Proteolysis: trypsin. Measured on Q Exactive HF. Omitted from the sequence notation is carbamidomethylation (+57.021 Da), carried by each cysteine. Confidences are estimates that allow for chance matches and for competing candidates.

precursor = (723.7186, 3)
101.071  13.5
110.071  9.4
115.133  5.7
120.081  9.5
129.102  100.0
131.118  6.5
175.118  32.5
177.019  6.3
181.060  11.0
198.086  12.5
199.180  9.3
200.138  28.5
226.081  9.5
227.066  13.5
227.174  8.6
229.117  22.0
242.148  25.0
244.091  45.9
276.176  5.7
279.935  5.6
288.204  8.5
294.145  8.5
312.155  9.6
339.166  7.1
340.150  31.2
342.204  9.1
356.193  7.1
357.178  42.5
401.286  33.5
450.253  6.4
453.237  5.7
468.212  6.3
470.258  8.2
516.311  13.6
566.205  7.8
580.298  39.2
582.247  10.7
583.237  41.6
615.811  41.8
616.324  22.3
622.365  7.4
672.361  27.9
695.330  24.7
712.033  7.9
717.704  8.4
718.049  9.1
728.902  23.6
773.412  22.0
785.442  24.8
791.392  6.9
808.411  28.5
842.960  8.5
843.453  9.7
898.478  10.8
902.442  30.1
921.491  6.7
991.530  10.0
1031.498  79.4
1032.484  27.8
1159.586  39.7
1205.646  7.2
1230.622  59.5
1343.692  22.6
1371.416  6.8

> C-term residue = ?
That is arginine (R).

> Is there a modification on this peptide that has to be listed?
The answer is no.

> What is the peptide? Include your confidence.
QDLQDLLIAKEEQEDLLR
P(correct): 99%

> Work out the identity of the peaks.
175.118 [y(1)]; 288.204 [y(2)]; 401.286 [y(3)]; 516.311 [y(4)]; 773.412 [y(6)]; 902.442 [y(7)]; 1031.498 [y(8)]; 1159.586 [y(9)]; 580.298 [y(9)^2]; 1230.622 [y(10)]; 615.811 [y(10)^2]; 1343.692 [y(11)]; 672.361 [y(11)^2]; 728.902 [y(12)^2]; 785.442 [y(13)^2]; 842.960 [y(14)^2]; 244.091 [b(2)]; 357.178 [b(3)]; 898.478 [y(15)-NH3^2]; 226.081 [b(2)-H2O]; 227.066 [b(2)-NH3]; 339.166 [b(3)-H2O]; 340.150 [b(3)-NH3]; 468.212 [b(4)-NH3]; 582.247 [b(5)-H2O]; 583.237 [b(5)-NH3]; 695.330 [b(6)-H2O]; 808.411 [b(7)-H2O]; 921.491 [b(8)-H2O]; 101.071 [a(1)]; 717.704 [p-H2O^3]; 718.049 [p-NH3^3]; 199.180 [int LL-CO]; 200.138 [int AK]; 227.174 [int LL]; 229.117 [int DL]; 242.148 [int LQ]; 342.204 [int DLL]; 470.258 [int LQDL]

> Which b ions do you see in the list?
b2 and b3.